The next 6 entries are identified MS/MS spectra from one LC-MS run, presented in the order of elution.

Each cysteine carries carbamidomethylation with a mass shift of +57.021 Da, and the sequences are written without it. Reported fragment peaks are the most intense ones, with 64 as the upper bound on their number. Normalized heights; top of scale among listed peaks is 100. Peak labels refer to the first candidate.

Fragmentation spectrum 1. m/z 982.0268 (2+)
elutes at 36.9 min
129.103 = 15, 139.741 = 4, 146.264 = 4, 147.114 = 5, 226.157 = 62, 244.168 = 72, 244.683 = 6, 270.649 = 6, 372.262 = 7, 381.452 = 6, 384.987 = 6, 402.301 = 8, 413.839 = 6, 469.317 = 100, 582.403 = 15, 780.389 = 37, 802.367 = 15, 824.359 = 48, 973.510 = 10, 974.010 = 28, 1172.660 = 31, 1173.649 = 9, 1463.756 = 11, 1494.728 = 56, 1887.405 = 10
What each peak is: 147.114 [y1]; 244.168 [y2]; 372.262 [y3]; 469.317 [y4]; 582.403 [y5]; 1172.660 [y10]; 1463.756 [y12]; 1494.728 [b12]; 129.103 [y1-H2O]; 226.157 [y2-H2O]; 973.510 [precursor-NH3++]
Top candidate: KELEYQANNQYIPKPK (confidence 0.90)

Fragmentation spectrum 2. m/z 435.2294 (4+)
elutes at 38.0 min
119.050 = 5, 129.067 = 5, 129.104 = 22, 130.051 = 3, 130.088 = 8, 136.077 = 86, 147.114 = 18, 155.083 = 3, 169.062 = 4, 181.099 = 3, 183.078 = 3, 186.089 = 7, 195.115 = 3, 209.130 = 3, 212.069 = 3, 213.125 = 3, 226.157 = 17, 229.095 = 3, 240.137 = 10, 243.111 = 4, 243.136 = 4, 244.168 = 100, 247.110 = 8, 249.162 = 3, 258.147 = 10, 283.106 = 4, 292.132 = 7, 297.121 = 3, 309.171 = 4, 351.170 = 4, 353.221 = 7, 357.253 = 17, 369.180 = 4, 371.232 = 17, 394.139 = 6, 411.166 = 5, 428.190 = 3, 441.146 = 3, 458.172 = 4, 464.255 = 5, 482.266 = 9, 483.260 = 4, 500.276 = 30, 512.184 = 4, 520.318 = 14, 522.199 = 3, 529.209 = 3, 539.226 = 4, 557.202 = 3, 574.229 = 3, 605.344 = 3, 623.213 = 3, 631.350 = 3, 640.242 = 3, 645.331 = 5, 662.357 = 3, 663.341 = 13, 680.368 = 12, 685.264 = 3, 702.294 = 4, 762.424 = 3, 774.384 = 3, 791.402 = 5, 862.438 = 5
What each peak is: 147.114 [y1]; 244.168 [y2]; 357.253 [y3]; 520.318 [y4]; 762.424 [y6]; 258.147 [b2]; 371.232 [b3]; 500.276 [b4]; 663.341 [b5]; 791.402 [b6]; 862.438 [b7]; 129.104 [y1-H2O]; 130.088 [y1-NH3]; 226.157 [y2-H2O]; 631.350 [y5-NH3]; 240.137 [b2-H2O]; 353.221 [b3-H2O]; 482.266 [b4-H2O]; 645.331 [b5-H2O]; 186.089 [int AN]; 229.095 [int NN]; 243.111 [int NQ]; 243.136 [int EL]; 292.132 [int YQ]; 428.190 [int QANN]; 136.077 [imm(Y)]
Top candidate: KELEYQANNQYIPK (confidence 0.99)

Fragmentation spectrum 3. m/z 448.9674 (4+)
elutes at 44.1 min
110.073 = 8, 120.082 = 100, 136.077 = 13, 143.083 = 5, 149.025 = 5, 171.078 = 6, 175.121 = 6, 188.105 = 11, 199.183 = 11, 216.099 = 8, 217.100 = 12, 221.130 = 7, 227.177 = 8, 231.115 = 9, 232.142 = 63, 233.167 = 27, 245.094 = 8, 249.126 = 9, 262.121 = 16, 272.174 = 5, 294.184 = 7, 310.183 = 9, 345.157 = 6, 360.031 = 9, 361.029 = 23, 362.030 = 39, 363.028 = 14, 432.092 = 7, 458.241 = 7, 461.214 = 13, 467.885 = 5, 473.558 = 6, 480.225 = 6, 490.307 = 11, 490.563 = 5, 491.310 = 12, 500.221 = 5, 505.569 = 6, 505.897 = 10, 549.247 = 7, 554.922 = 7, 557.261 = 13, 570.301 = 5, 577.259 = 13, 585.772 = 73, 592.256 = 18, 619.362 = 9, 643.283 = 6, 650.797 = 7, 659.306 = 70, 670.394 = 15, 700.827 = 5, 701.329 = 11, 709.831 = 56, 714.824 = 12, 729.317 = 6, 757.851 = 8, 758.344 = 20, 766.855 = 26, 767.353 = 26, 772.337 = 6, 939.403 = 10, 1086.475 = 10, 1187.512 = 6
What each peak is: 175.121 [y1]; 232.142 [y2]; 461.214 [y4]; 592.256 [y5]; 729.317 [y6]; 557.261 [y9++]; 585.772 [y10++]; 659.306 [y11++]; 709.831 [y12++]; 473.558 [y12+++]; 766.855 [y13++]; 500.221 [y8-NH3++]; 577.259 [y10-NH3++]; 650.797 [y11-NH3++]; 700.827 [y12-H2O++]; 757.851 [y13-H2O++]; 758.344 [y13-NH3++]; 458.241 [b4-H2O]; 233.167 [a2]; 188.105 [int NT-CO]; 216.099 [int NT]; 221.130 [int TF-CO]; 231.115 [int TF-H2O]; 249.126 [int TF]; 262.121 [int FN]; 767.353 [int PRMHMN]; 110.073 [imm(H)]; 120.082 [imm(F)]
Top candidate: IFNTFGPRMHMNDGR (confidence 0.99)

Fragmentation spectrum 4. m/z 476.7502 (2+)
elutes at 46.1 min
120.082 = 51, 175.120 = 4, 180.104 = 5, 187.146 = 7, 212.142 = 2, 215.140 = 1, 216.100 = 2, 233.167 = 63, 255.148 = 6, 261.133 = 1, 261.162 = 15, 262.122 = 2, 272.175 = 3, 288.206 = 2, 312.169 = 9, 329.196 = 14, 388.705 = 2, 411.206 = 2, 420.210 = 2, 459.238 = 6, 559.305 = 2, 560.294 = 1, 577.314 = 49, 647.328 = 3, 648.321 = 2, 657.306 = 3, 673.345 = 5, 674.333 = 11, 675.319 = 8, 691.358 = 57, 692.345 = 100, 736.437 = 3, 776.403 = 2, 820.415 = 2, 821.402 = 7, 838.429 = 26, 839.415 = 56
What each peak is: 175.120 [y1]; 272.175 [y2]; 329.196 [y3]; 577.314 [y5]; 692.345 [y6]; 839.415 [y7]; 420.210 [y7++]; 261.162 [b2]; 255.148 [y2-NH3]; 312.169 [y3-NH3]; 459.238 [y4-NH3]; 559.305 [y5-H2O]; 560.294 [y5-NH3]; 674.333 [y6-H2O]; 675.319 [y6-NH3]; 821.402 [y7-H2O]; 411.206 [y7-H2O++]; 233.167 [a2]; 120.082 [imm(F)]
Top candidate: IFN(deam)TFGPR (confidence 0.99)

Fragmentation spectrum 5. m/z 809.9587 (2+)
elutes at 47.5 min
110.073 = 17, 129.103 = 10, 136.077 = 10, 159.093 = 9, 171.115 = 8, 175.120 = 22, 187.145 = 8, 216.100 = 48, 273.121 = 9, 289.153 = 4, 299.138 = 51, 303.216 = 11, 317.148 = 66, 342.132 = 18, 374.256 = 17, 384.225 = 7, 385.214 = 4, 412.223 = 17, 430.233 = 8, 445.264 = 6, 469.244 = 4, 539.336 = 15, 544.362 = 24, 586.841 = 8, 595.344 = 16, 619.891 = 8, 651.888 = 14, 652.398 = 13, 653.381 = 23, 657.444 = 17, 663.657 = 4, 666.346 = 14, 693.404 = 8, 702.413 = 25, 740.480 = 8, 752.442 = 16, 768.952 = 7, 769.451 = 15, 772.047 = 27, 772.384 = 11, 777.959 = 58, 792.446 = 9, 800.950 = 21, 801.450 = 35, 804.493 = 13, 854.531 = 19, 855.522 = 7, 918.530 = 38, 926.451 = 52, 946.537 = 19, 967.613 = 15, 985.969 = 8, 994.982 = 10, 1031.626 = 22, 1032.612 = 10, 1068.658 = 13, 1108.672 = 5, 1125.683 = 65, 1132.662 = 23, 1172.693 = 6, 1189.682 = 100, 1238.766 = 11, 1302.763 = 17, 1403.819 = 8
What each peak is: 175.120 [y1]; 303.216 [y2]; 374.256 [y3]; 544.362 [y5]; 657.444 [y6]; 918.530 [y8]; 1132.662 [y10]; 1189.682 [y11]; 595.344 [y11++]; 1302.763 [y12]; 651.888 [y12++]; 1403.819 [y13]; 702.413 [y13++]; 216.100 [b2]; 317.148 [b3]; 430.233 [b4]; 740.480 [y7-CH4SO]; 854.531 [y8-CH4SO]; 967.613 [y9-CH4SO]; 1068.658 [y10-CH4SO]; 1125.683 [y11-CH4SO]; 1238.766 [y12-CH4SO]; 619.891 [y12-CH4SO++]; 693.404 [y13-H2O++]; 299.138 [b3-H2O]; 412.223 [b4-H2O]; 469.244 [b5-H2O]; 289.153 [a3]; 777.959 [precursor-CH4SO++]; 800.950 [precursor-H2O++]; 801.450 [precursor-NH3++]; 171.115 [int IG]
Top candidate: TNTIGTLNM(ox)LGLAKR (confidence 0.99)

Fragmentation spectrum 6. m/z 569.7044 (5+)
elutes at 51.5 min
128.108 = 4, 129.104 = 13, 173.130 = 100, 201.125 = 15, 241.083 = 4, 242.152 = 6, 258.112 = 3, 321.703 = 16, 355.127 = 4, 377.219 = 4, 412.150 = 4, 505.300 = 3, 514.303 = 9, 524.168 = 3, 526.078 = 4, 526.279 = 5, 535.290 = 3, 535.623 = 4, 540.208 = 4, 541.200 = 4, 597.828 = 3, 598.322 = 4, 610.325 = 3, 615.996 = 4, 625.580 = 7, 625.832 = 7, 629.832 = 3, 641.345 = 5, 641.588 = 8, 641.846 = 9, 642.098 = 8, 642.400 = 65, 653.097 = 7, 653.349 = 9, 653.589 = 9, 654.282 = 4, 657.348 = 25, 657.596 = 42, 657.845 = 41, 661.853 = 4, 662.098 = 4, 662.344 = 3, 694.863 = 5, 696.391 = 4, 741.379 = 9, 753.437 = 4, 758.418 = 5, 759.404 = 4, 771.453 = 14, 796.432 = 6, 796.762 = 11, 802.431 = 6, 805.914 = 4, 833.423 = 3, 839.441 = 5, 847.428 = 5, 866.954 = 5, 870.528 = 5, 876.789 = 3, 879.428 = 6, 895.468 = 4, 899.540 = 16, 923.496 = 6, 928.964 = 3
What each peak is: 642.400 [y5]; 321.703 [y5++]; 771.453 [y6]; 870.528 [y7]; 694.863 [y11++]; 802.431 [y13++]; 535.290 [y13+++]; 866.954 [y14++]; 923.496 [y15++]; 615.996 [y15+++]; 696.391 [y17+++]; 758.418 [y19+++]; 796.432 [y20+++]; 839.441 [y21+++]; 201.125 [b2]; 129.104 [y1-H2O]; 753.437 [y6-H2O]; 377.219 [y6-H2O++]; 173.130 [a2]; 242.152 [int IQ]; 258.112 [int QE]; 535.623 [y13+++ isotope]; 796.762 [y20+++ isotope]
Top candidate: SIQENGELKIESKIEEM(ox)VEPLREK (confidence 0.90)

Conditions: The material is from Homo sapiens. Protein cleavage by trypsin. The data were collected using HCD fragmentation.